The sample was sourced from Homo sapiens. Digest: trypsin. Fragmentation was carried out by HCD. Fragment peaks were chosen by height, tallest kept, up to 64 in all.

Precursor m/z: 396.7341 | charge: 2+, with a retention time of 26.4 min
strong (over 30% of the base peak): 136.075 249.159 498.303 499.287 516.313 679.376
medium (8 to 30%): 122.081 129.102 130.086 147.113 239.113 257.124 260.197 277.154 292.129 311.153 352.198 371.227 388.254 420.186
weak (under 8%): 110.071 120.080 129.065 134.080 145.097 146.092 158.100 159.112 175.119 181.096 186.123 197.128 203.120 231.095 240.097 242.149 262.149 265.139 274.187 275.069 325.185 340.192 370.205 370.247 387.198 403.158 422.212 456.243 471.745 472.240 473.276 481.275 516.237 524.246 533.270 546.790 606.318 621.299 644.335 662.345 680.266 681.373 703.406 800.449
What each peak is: 129.102 [y1-H2O] | 130.086 [y1-NH3] | 136.075 [imm. Y] | 147.113 [y1] | 242.149 [internal-QI] | 249.159 [a2] | 257.124 [internal-QQ] | 260.197 [y2] | 277.154 [b2] | 292.129 [internal-YQ] | 340.192 [y5++] | 370.205 [internal-QQI] | 370.247 [y3-H2O] | 371.227 [y3-NH3] | 387.198 [b3-H2O] | 388.254 [y3] | 420.186 [internal-YQQ] | 498.303 [y4-H2O] | 499.287 [y4-NH3] | 516.313 [y4] | 533.270 [b4] | 662.345 [y5-NH3] | 679.376 [y5]
Rank 1: LYQQIK
ID confidence: possible, 50%
Other possibilities: LYQQLK (possible, 50%)
I/L variants: identical fragment masses.